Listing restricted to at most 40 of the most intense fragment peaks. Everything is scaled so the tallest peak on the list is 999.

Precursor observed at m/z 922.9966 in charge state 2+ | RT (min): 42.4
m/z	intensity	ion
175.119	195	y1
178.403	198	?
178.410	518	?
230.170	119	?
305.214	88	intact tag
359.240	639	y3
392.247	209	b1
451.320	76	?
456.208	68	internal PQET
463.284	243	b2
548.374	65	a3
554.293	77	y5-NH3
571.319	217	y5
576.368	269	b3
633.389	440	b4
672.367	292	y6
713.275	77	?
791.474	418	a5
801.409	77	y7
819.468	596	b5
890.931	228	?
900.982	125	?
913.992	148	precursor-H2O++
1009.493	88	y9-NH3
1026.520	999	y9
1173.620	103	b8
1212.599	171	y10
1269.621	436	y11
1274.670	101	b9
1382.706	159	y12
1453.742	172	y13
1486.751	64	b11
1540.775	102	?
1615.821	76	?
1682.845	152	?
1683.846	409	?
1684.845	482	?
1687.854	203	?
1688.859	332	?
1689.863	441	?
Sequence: [+304.2071]-SALGWPQETPDLAR
Probability correct: 0.99
Calculated monoisotopic mass: 1843.9753 Da
Backbone bonds with an ion: 10 of 13
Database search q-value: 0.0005
Protein match: Valine--tRNA ligase, mitochondrial (VARS2, Q5ST30)
Position in protein: 595-608
Organism: Homo sapiens

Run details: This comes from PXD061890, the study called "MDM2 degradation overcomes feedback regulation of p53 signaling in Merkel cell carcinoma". The sample analysed here came from Homo sapiens. The proteins had been digested by trypsin. The instrument in this experiment was Orbitrap Fusion Lumos; ions were fragmented by HCD.